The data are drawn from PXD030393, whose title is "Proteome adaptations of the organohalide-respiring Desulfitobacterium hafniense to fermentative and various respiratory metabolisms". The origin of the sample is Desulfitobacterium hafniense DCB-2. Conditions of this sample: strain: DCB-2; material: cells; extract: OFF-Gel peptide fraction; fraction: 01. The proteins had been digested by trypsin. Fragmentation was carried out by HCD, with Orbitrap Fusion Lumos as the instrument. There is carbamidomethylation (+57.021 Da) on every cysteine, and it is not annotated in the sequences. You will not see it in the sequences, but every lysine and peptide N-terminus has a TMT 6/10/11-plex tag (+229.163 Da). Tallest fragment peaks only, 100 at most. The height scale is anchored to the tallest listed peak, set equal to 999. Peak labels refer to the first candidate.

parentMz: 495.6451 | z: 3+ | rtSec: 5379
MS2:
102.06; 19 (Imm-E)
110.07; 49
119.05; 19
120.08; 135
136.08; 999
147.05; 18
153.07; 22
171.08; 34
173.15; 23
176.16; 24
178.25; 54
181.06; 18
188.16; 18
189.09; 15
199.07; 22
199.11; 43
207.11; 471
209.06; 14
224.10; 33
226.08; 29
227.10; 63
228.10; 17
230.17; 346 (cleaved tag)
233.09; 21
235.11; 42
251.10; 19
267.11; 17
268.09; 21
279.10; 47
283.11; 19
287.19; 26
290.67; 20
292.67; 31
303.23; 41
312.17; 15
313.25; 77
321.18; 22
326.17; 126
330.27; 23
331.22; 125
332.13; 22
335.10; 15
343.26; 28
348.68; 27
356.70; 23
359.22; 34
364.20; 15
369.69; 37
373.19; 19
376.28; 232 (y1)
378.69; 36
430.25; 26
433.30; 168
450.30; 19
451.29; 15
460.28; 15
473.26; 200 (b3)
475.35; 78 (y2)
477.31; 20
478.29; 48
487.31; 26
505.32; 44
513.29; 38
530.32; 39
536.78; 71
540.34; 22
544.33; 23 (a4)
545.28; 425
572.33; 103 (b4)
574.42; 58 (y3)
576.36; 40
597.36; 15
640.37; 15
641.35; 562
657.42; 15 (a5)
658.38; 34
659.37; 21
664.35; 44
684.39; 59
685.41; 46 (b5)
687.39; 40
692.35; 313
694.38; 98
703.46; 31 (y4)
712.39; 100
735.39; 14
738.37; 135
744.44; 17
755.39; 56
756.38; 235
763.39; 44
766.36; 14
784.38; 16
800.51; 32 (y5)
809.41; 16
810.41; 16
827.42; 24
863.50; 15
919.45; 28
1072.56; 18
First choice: AGDVIPEVVK (prob. 90%)
Matched intensity: 16%
Backbone bonds with an ion: 7 of 9
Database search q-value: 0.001
Protein match: DNA ligase (ligA, B8FP44)
Location: 374-383
Protein's organism: Desulfitobacterium hafniense
Precursor neutral mass: 1483.913 Da
Residues whose order the peaks leave open: A1-D3